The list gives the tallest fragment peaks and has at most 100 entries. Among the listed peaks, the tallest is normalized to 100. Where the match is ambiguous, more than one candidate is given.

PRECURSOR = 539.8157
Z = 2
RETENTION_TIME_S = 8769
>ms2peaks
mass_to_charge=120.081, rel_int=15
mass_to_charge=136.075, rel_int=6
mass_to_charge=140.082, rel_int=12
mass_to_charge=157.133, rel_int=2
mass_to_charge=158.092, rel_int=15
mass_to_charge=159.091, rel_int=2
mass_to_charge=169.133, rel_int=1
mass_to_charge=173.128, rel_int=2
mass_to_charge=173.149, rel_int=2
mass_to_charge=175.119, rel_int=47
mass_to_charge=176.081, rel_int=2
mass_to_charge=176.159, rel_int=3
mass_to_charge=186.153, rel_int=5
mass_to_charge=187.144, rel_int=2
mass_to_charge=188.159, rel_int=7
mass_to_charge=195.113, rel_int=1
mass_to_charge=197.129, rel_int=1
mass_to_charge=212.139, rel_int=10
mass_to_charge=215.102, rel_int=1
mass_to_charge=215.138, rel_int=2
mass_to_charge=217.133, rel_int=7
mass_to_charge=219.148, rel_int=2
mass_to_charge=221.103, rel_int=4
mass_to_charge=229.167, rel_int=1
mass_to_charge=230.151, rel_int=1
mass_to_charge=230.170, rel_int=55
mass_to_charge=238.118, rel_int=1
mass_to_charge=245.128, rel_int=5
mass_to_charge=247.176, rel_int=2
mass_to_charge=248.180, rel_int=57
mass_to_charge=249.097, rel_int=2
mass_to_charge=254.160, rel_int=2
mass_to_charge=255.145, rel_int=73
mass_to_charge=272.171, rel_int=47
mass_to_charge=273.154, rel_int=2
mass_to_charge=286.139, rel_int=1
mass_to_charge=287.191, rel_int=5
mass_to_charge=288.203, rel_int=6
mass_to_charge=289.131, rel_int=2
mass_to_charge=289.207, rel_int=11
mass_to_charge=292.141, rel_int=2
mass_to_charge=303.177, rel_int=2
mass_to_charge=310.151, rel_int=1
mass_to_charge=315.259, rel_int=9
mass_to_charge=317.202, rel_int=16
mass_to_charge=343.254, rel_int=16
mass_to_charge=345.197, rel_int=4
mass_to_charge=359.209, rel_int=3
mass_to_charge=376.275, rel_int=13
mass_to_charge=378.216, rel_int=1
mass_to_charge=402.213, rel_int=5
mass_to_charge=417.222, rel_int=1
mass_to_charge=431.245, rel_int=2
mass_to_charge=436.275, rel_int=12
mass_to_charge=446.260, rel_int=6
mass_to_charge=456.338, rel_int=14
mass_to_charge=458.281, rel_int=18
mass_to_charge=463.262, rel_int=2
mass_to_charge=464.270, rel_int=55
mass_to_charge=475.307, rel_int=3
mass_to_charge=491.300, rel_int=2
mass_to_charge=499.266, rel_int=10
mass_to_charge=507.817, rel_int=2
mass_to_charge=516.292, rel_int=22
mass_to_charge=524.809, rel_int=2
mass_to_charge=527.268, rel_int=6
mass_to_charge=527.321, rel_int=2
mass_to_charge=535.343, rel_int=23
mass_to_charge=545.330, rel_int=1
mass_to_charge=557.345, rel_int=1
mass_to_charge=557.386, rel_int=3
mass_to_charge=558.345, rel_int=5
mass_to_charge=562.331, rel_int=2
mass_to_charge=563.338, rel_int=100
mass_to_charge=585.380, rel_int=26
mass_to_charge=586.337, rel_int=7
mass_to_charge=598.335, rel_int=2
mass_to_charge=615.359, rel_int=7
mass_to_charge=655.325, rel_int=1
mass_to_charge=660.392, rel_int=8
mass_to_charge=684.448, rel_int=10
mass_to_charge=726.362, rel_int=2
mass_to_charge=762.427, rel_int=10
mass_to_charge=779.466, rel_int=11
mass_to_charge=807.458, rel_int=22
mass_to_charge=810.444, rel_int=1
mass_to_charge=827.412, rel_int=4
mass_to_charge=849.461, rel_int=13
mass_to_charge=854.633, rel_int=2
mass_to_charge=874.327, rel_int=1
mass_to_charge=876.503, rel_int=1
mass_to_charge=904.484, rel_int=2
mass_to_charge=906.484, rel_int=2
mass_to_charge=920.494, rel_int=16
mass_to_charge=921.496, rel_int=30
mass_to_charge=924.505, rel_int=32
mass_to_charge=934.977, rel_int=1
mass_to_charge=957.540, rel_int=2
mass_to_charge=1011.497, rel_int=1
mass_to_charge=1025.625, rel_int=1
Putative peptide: [+229.1629]-SFVPFPR
Confidence: confident
Elemental formula: C50[13C]4H80N11[15N]O11; Calculated mass: 1077.6174 Da; Precursor mass error: -0.5 ppm; Intensity explained: 59%; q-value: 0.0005; From protein: Decreased expression in renal and prostate cancer protein (DERPC, P0CG12); Protein positions: 488-494; Stretches of unproven order: none
Ions assigned: b3 (563.338), y2-NH3 (255.145), b2 (464.270), cleaved tag (230.170), y1 (175.119), y2 (272.171), a3 (535.343), b5 (807.458), y4 (516.292), b1 (317.202), y1-NH3 (158.092), immonium F (120.081), a2 (436.275), a5 (779.466), a1 (289.207), y4-NH3 (499.266), y6 (762.427), b4 (660.392), int. PF-CO (217.133), y5 (615.359), b2-H2O (446.260), int. PF (245.128), y3-NH3 (402.213), y2-H2O (254.160), y5-NH3 (598.335), b3-H2O (545.330), int. VP-CO (169.133), int. VP (197.129)

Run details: The specimen is from Homo sapiens. The sample: material: lung tissue; clinical group: never-smoker lung adenocarcinoma without EGFR or ALK alteration; extract: tryptic peptides, high-pH reversed-phase fraction, global proteome; fraction: 21. Enzymatic digestion was performed using trypsin. For these measurements the instrument was Q Exactive and fragmentation was done by HCD.